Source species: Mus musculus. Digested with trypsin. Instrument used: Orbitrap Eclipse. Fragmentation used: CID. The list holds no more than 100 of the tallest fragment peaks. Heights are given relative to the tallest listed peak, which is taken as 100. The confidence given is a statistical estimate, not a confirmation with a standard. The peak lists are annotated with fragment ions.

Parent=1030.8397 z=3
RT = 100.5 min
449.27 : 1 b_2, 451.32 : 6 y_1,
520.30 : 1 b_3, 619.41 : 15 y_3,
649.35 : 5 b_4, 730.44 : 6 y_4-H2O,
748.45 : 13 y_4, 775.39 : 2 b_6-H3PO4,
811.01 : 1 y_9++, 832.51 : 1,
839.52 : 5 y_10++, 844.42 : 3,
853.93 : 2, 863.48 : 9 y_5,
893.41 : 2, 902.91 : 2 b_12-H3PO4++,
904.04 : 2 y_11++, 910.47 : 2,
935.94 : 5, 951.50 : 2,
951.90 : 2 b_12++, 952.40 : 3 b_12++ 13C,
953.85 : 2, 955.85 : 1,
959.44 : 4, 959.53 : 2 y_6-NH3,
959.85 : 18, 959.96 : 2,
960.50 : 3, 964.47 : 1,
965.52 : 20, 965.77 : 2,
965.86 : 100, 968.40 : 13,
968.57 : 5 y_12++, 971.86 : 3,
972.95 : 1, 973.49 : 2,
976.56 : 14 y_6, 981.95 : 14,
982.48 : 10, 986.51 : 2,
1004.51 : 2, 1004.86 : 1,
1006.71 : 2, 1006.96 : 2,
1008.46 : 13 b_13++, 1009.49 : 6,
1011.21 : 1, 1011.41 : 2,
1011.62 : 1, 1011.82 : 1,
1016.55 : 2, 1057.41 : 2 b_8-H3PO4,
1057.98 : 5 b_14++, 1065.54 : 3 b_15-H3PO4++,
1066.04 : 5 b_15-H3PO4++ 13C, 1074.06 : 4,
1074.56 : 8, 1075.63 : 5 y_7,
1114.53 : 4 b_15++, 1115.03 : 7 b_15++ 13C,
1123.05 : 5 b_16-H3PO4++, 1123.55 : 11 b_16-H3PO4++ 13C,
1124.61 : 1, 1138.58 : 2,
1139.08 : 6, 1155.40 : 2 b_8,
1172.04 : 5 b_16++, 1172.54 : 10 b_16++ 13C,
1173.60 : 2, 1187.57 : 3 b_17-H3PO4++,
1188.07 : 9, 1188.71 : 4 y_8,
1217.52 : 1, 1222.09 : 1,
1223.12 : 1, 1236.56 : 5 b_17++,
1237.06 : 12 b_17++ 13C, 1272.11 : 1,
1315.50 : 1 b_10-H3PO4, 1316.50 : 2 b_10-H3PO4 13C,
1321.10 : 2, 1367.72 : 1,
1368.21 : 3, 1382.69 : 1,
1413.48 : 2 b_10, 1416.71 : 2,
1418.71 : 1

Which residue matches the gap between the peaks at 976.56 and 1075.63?
The spacing of 99.07 matches valine (V), whose residue mass is 99.07.

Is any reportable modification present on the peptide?
Yes, this peptide carries a TMTpro tag on the N-terminus, phosphorylation on S6, phosphorylation on S7, a TMTpro tag on K12 and a TMTpro tag on K20.

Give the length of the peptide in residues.
Residue count: 20.

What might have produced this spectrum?
(tmtpro)-GSAEGS(ph)S(ph)DEEGK(tmtpro)LVIDEPAK(tmtpro) (prob. 0.99)

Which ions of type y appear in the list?
y1, y3, y4, y5, y6, y7, y8, y9, y10, y11 and y12.